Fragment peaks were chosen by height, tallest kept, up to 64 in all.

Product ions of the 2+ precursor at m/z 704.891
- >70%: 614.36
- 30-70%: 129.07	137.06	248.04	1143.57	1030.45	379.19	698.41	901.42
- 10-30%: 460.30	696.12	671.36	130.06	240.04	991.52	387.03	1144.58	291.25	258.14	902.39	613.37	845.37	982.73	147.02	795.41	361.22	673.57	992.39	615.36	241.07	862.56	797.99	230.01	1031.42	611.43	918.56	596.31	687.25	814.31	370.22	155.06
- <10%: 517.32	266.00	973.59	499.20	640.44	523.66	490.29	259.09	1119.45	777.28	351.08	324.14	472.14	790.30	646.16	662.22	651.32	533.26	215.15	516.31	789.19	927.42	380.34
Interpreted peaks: y1 +K[+8.0142] 155.06, y2 +K[+8.0142] 291.25, y4 +PE 517.32, y5 +P 614.36, y7 +AE 814.31, y8 +S 901.42, y9 +E 1030.45, y10 +L 1143.57, y11++ +K[+8.0142] 640.44, b2 +EK[+8.0142] 266.00, b3 +L 379.19, b7 795.41, y1-H2O 137.06, y5-H2O 596.31, b2-H2O 248.04, b3-H2O 361.22, b4-H2O 490.29, b7-H2O 777.28, precursor-H2O++ 696.12, b3 isotope 380.34, y5 isotope 615.36, y8 isotope 902.39, y9 isotope 1031.42, y10 isotope 1144.58
Possible identities:
* EK[+8.0142]LESAEPPEK[+8.0142]K[+8.0142] (near certain, 99%)
Mods: a heavy SILAC label on K2, a heavy SILAC label on K11 and a heavy SILAC label on K12
Formula: C42[13C]18H101N9[15N]6O22
Monoisotopic mass: 1407.7672 Da
Intensity explained: 49%
Cleavages seen: 9 of 11
Source protein: AT-rich interactive domain-containing protein 3A (ARID3A, Q99856)

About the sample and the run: The sample material stems from Homo sapiens. Recorded on Orbitrap Fusion. MS2 resolution: low (0.5 m/z tolerance).